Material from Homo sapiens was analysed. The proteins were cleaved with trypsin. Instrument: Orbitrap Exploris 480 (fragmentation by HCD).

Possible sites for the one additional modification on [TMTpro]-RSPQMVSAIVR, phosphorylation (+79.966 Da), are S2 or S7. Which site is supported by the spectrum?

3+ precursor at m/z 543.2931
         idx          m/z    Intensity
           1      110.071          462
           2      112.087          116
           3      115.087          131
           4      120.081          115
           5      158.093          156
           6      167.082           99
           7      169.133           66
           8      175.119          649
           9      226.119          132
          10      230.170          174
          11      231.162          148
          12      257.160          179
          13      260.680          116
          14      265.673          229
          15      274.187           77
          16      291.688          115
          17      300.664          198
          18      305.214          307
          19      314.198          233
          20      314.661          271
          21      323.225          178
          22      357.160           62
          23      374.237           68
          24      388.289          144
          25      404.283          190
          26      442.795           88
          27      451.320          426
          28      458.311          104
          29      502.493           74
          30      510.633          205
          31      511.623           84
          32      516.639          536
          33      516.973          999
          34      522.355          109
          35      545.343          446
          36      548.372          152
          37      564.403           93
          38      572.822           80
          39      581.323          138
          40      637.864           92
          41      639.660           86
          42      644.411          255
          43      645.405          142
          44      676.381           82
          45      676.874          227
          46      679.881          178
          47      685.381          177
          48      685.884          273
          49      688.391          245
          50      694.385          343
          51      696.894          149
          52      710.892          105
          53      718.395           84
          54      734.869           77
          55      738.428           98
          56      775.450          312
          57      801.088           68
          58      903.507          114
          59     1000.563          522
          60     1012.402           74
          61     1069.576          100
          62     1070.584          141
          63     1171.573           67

Take y5 at 545.343, y7 at 775.450 and y9 at 1000.563: this evidence fits S2 and not S7. Site: S2. Peptide: [TMTpro]-RS[Phospho]PQMVSAIVR.

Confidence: 0.99
Interpreted peaks: y1 (175.119) | y9 (1000.563) | y5 (545.343) | y7 (775.450) | whole tag (305.214) | b2^2+ (314.661) | y6 (644.411) | b3-H3PO4^2+ (314.198) | b2-H3PO4^2+ (265.673) | parent-H3PO4^3+ (510.633) | y2-NH3 (257.160) | y1-NH3 (158.093) | b1^2+ (231.162) | imm. R-NH3 (112.087) | y8 (903.507) | y4 (458.311) | y10-H3PO4 (1069.576) | y2 (274.187) | int. PQM (357.160)